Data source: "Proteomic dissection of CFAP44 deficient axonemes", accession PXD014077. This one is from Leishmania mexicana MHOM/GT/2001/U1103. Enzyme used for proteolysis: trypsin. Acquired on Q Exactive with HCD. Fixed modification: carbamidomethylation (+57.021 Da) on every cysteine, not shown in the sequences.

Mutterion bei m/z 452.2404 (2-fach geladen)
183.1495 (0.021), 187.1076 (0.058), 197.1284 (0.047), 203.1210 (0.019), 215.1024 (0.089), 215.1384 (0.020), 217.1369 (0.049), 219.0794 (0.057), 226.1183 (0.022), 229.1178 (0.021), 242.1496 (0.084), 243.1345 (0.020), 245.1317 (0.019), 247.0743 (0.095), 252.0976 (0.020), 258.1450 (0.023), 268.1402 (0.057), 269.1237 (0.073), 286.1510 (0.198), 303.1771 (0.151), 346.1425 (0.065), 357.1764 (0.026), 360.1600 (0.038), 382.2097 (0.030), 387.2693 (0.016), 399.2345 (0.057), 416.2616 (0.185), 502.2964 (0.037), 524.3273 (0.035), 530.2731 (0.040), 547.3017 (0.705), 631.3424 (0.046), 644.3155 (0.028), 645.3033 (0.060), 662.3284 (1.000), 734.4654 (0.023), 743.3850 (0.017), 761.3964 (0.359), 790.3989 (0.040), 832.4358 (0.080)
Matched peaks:
m/z 187.1076: int(VD-CO)
m/z 215.1024: int(VD)
m/z 217.1369: int(MI-CO)
m/z 219.0794: int(DM-CO)
m/z 242.1496: b3
m/z 245.1317: int(MI)
m/z 247.0743: int(DM)
m/z 286.1510: y2-NH3
m/z 303.1771: y2
m/z 346.1425: int(VDM)
m/z 357.1764: b4
m/z 360.1600: int(DMI)
m/z 399.2345: y3-NH3
m/z 416.2616: y3
m/z 530.2731: y4-NH3
m/z 547.3017: y4
m/z 644.3155: y5-H2O
m/z 645.3033: y5-NH3
m/z 662.3284: y5
m/z 743.3850: y6-H2O
m/z 761.3964: y6
m/z 832.4358: y7
Candidate peptides:
1) AAVDMIQR - near certain
PTMs: none
Chemical formula: C37H66N12O12S
Share of listed intensity explained: 86%
Cleavages seen: 6 of 7
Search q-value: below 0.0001
Protein: Uncharacterized protein (LMXM_08_0960, E9AMH0)
Location: 74-81
Species: Leishmania mexicana